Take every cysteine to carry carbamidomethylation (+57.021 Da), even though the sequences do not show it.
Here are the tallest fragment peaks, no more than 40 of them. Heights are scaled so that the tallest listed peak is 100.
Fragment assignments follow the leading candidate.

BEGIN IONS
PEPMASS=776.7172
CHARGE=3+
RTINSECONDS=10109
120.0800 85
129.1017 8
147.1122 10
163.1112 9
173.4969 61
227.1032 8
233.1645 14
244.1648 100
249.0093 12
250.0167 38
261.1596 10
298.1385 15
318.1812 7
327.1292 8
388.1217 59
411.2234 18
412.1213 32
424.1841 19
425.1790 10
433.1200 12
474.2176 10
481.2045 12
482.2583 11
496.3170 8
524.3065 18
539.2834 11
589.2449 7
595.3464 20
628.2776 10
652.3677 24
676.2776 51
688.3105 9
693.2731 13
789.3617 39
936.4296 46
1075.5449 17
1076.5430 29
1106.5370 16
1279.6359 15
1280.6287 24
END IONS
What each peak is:
ion	m/z
y1 +K	147.11
y2 +P	244.16
y4 +DD	474.22
y5 +D	589.24
y6 +S	676.28
y7 +L	789.36
y8 +F	936.43
y10 +GL	1106.54
b4	411.22
b5 +L	524.31
b6 +A	595.35
b7 +G	652.37
b11	1075.54
b13 +FG	1279.64
y1-H2O	129.10
PE internal	227.10
LF-CO internal	233.16
LF internal	261.16
PEA internal	298.14
FGL internal	318.18
PND internal	327.13
PPND internal	424.18
SDDD internal	433.12
PEALA internal	482.26
PEALAG internal	539.28
Imm-F	120.08
Best match: IPEALAGPPNDFGLFLSDDDPK 0.99
Calculated mass: 2327.1321 Da
Precursor mass error: -1.0 ppm
Bond coverage: 14 of 21
Taxon: Mus musculus
Residues whose order the peaks leave open: I1-A4, P8-D11

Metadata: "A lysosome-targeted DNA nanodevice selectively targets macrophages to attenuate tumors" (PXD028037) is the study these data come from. The biological material was derived from Mus musculus. Protease for the digest: trypsin. Spectra from Orbitrap Fusion Lumos, fragmentation method HCD.